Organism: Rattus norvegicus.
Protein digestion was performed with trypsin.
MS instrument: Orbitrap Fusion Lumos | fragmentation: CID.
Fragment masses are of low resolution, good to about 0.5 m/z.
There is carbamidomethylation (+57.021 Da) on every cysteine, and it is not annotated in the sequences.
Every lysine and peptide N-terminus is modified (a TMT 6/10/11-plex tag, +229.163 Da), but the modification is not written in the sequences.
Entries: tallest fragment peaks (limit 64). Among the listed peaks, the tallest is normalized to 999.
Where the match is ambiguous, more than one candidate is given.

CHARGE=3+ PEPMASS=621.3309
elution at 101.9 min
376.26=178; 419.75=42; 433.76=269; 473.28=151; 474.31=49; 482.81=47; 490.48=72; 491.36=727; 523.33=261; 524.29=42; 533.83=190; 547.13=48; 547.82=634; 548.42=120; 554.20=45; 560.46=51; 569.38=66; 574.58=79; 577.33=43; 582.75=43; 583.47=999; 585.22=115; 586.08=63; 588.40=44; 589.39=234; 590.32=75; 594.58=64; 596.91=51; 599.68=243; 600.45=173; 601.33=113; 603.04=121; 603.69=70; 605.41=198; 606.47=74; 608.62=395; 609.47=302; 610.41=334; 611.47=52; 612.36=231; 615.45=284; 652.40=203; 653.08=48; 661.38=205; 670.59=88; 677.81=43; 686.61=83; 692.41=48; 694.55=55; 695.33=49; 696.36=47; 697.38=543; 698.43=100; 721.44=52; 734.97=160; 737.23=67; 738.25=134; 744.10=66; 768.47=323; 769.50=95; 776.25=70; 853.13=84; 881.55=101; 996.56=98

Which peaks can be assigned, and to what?
583.47 b8^2, 491.36 b6^2, 547.82 b7^2, 697.38 y4, 610.41 y3, 768.47 y5, 615.45 precursor-H2O^3, 433.76 b5^2, 523.33 y2, 661.38 b10-H2O^2, 376.26 y1, 734.97 b11-H2O^2, 473.28 b2, 738.25 b4, 881.55 y6, 698.43 y4 M+1, 996.56 y7, 769.50 y5 M+1, 670.59 b10^2, 611.47 y3 M+1, 474.31 b2 M+1, 524.29 y2 M+1

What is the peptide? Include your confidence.
* NEQHQDLASSFK [confident]

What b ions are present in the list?
b2, b4, b5, b6, b7, b8 and b10.